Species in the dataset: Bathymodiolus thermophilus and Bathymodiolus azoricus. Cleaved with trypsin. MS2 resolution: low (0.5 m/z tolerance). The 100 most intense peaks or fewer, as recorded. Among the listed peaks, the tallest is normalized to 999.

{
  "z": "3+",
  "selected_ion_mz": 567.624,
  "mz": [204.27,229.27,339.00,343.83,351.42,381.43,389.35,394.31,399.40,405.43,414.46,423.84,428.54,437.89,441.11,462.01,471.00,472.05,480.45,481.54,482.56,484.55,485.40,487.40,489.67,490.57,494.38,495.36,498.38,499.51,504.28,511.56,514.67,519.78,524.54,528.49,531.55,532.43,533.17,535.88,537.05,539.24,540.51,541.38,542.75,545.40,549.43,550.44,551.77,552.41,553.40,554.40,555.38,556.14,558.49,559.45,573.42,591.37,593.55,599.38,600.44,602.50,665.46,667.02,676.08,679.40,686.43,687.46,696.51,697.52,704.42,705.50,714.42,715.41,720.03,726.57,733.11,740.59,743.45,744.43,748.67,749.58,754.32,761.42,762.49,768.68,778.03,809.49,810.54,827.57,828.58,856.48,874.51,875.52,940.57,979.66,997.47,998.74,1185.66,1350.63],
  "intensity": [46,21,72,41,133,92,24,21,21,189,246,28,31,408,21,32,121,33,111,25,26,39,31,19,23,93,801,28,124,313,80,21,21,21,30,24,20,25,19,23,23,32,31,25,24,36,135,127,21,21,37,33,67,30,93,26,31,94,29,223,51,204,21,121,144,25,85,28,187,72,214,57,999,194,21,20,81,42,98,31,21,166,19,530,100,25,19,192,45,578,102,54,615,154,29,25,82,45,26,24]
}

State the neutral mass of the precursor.
1699.850 Da, i.e. (m/z − 1.00728) × 3.

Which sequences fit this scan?
AM[Oxidation]GLDSIGILDTFFGK
Probability: 0.99
Other candidates: nothing close

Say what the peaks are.
y(2) at 204.27; y(3) at 351.42; b(8)++ at 381.43; b(4) at 389.35; y(7)++ at 414.46; b(9)++ at 437.89; y(8)++ at 471.00; y(9)-H2O++ at 490.57; b(10)++ at 494.38; y(4) at 498.38; y(9)++ at 499.51; b(5) at 504.28; b(6) at 591.37; y(5) at 599.38; y(5) iso1 at 600.44; b(12)++ at 602.50; b(13)-H2O++ at 667.02; b(13)++ at 676.08; b(7)-H2O at 686.43; b(7)-H2O iso1 at 687.46; b(7) at 704.42; b(7) iso1 at 705.50; y(6) at 714.42; y(6) iso1 at 715.41; y(14)-H2O++ at 733.11; b(8)-H2O at 743.45; b(8)-H2O iso1 at 744.43; b(14)++ at 749.58; b(8) at 761.42; b(8) iso1 at 762.49; y(7)-H2O at 809.49; y(7) at 827.57; y(7) iso1 at 828.58; b(9)-H2O at 856.48; b(9) at 874.51; b(9) iso1 at 875.52; y(8) at 940.57; y(9) at 997.47; b(12)-H2O at 1185.66

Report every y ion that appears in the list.
y2, y3, y4, y5, y6, y7, y8 and y9.

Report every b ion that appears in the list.
b4, b5, b6, b7, b8, b9, b10, b12, b13 and b14.